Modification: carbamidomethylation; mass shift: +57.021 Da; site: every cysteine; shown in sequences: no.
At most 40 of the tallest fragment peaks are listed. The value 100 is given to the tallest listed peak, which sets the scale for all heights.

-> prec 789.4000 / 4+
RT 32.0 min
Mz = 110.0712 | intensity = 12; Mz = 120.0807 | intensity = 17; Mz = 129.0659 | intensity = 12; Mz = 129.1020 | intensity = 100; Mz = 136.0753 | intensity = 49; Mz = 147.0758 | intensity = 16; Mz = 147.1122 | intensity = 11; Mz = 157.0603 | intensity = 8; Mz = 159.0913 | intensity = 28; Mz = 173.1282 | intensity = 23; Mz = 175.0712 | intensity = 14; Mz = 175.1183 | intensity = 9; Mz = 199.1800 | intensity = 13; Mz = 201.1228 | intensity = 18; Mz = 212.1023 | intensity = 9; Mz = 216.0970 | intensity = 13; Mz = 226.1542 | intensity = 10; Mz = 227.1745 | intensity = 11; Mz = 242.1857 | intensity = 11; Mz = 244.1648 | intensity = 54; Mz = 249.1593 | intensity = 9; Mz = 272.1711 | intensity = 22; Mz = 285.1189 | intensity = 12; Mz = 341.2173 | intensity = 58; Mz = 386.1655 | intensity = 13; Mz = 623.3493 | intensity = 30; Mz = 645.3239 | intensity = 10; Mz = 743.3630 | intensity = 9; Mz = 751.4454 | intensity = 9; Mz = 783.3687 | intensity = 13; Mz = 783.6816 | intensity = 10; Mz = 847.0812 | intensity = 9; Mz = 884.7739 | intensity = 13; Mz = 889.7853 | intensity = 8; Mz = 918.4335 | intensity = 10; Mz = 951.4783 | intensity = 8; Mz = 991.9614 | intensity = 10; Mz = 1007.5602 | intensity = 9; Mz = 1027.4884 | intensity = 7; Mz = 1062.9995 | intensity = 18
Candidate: SSQSVLYSSNNK(+42.01)NYLAWYQQKPGQPPK
Match confidence: toss-up, 55%
Could also be: (+42.01)-SSQSVLYSSNNKNYLAWYQQKPGQPPK (long shot, 35%)
Too few site-determining ions to place the modification firmly.
Protein match: Immunoglobulin kappa variable 4-1 (IGKV4-1, P06312)
Protein positions: 45-71
Observed mass: 3153.571 Da
What each peak is, taking the likeliest candidate:
Mz = 110.0712 | intensity = 12 | ann = ?; Mz = 120.0807 | intensity = 17 | ann = ?; Mz = 129.0659 | intensity = 12 | ann = ?; Mz = 129.1020 | intensity = 100 | ann = y1-H2O; Mz = 136.0753 | intensity = 49 | ann = Y immonium; Mz = 147.0758 | intensity = 16 | ann = a2; Mz = 147.1122 | intensity = 11 | ann = y1; Mz = 157.0603 | intensity = 8 | ann = b2-H2O; Mz = 159.0913 | intensity = 28 | ann = W immonium; Mz = 173.1282 | intensity = 23 | ann = ?; Mz = 175.0712 | intensity = 14 | ann = b2; Mz = 175.1183 | intensity = 9 | ann = ?; Mz = 199.1800 | intensity = 13 | ann = ?; Mz = 201.1228 | intensity = 18 | ann = ?; Mz = 212.1023 | intensity = 9 | ann = ?; Mz = 216.0970 | intensity = 13 | ann = internal-SQ; Mz = 226.1542 | intensity = 10 | ann = y2-H2O; Mz = 227.1745 | intensity = 11 | ann = ?; Mz = 242.1857 | intensity = 11 | ann = ?; Mz = 244.1648 | intensity = 54 | ann = y2; Mz = 249.1593 | intensity = 9 | ann = ?; Mz = 272.1711 | intensity = 22 | ann = ?; Mz = 285.1189 | intensity = 12 | ann = b3-H2O; Mz = 341.2173 | intensity = 58 | ann = y3; Mz = 386.1655 | intensity = 13 | ann = ?; Mz = 623.3493 | intensity = 30 | ann = y6; Mz = 645.3239 | intensity = 10 | ann = ?; Mz = 743.3630 | intensity = 9 | ann = ?; Mz = 751.4454 | intensity = 9 | ann = y7; Mz = 783.3687 | intensity = 13 | ann = ?; Mz = 783.6816 | intensity = 10 | ann = ?; Mz = 847.0812 | intensity = 9 | ann = ?; Mz = 884.7739 | intensity = 13 | ann = ?; Mz = 889.7853 | intensity = 8 | ann = ?; Mz = 918.4335 | intensity = 10 | ann = ?; Mz = 951.4783 | intensity = 8 | ann = y24+++; Mz = 991.9614 | intensity = 10 | ann = ?; Mz = 1007.5602 | intensity = 9 | ann = y9; Mz = 1027.4884 | intensity = 7 | ann = ?; Mz = 1062.9995 | intensity = 18 | ann = ?

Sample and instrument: Organism: Homo sapiens. The sample: material: urine; clinical group: healthy; extract: protein fraction (ultrafiltration retentate, digested); fraction: fraction 7-9; method: LC-MS/MS, Q Exactive. Peptide fragmentation: HCD.